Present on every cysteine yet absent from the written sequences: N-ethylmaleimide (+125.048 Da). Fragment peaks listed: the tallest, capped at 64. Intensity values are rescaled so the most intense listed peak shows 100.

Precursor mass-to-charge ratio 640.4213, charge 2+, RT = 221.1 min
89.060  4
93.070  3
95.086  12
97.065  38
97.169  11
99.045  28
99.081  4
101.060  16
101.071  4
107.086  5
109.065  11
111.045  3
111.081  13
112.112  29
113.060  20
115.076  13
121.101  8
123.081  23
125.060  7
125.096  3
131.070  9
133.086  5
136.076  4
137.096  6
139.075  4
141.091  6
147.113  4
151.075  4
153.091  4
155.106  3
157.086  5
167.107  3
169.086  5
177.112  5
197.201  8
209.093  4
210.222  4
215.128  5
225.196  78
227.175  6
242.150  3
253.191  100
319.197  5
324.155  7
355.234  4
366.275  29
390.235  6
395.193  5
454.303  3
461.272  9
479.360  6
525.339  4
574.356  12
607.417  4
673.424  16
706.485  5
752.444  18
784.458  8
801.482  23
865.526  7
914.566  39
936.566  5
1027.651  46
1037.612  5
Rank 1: (+26.02)-ILILQVLAATAK (fairly confident)
Modifications: an acetaldehyde adduct on the N-terminus; Calculated mass: 1278.8275 Da; Precursor mass error: +0.4 ppm; Share of listed intensity explained: 55%; Measured neutral mass: 1278.828 Da; Order not shown by the fragments: I1-L2, T10-A11
Peak labels:
89.060  4 ?
93.070  3 ?
95.086  12 ?
97.065  38 ?
97.169  11 ?
99.045  28 ?
99.081  4 ?
101.060  16 ?
101.071  4 imm. Q
107.086  5 ?
109.065  11 ?
111.045  3 ?
111.081  13 ?
112.112  29 a1
113.060  20 ?
115.076  13 ?
121.101  8 ?
123.081  23 ?
125.060  7 ?
125.096  3 ?
131.070  9 ?
133.086  5 ?
136.076  4 ?
137.096  6 ?
139.075  4 ?
141.091  6 ?
147.113  4 y1
151.075  4 ?
153.091  4 ?
155.106  3 ?
157.086  5 ?
167.107  3 ?
169.086  5 ?
177.112  5 ?
197.201  8 ?
209.093  4 ?
210.222  4 ?
215.128  5 ?
225.196  78 a2
227.175  6 int(LI)
242.150  3 int(LQ)
253.191  100 b2
319.197  5 y3
324.155  7 ?
355.234  4 int(ILQ)
366.275  29 b3
390.235  6 y4
395.193  5 ?
454.303  3 int(ILQV)
461.272  9 y5
479.360  6 b4
525.339  4 ?
574.356  12 y6
607.417  4 b5
673.424  16 y7
706.485  5 b6
752.444  18 ?
784.458  8 y8-17
801.482  23 y8
865.526  7 ?
914.566  39 y9
936.566  5 ?
1027.651  46 y10
1037.612  5 ?

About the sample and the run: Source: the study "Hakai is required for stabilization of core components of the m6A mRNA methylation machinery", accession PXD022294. This sample is of Drosophila melanogaster origin. Experimental condition: strain: S2R+; material: cells; genotype: control knockdown (lacZ dsRNA). Digestion enzyme: trypsin. Recorded with HCD fragmentation (instrument: Q Exactive Plus).